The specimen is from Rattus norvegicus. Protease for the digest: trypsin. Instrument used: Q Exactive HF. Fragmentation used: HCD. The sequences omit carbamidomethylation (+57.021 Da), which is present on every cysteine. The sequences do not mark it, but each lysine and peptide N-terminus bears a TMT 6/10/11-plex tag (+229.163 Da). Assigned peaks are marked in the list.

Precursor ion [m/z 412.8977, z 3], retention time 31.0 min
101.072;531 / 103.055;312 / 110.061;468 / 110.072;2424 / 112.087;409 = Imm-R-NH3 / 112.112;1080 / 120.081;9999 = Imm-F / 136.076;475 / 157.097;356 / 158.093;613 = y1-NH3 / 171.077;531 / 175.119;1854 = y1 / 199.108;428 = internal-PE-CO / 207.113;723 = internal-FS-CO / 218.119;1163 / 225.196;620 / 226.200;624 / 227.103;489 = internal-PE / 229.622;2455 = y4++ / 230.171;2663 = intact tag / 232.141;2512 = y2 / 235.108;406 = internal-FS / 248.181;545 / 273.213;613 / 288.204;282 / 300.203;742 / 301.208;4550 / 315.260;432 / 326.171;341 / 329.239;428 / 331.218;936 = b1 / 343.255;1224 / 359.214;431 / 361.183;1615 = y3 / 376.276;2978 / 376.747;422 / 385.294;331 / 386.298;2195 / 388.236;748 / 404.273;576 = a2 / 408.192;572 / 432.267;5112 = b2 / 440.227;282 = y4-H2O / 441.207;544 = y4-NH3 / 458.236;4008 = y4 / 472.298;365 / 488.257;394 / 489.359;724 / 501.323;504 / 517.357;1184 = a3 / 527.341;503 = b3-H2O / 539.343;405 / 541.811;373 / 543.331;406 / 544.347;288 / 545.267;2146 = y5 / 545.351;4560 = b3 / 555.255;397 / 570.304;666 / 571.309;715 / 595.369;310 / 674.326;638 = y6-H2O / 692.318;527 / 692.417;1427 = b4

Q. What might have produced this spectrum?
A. TTIFSPEGR
Chance of being right: 99%